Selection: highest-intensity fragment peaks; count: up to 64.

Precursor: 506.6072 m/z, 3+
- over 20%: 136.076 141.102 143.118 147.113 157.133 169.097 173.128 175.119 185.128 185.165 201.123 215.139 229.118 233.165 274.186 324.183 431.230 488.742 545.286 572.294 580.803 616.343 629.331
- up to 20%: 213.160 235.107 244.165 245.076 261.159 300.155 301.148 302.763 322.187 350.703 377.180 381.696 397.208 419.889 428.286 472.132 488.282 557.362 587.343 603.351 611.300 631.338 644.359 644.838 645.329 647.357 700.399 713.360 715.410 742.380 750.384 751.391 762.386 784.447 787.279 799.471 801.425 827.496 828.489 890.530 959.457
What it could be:
  IFPAIDVN[Deamidated]ASGTRR | 99%
Formula: C66H108N20O21
Monoisotopic mass: 1516.7998 Da
Precursor error: -0.0 ppm
Share of listed intensity explained: 41%
Backbone bonds with an ion: 8 of 13
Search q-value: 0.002
Neutral mass: 1516.800 Da
Order taken from the database: I1-F2, A9-R13
Annotation:
175.119	y1
233.165	a2
261.159	b2
300.155	internal AID
324.183	y6++
381.696	y7++
397.208	internal PAID
419.889	y12+++
431.230	y8++
488.742	y9++
545.286	y10++
572.294	y11-NH3++
580.803	y11++
611.300	internal PAIDVN[Deamidated]
629.331	y12++
647.357	y6
762.386	y7
959.457	y9-NH3

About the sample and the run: Conditions of this sample: organism: Homo sapiens (ancient); material: dental calculus; extract: demineralized, SP3 protein extraction. Digest: trypsin. The peptides were measured on Q Exactive.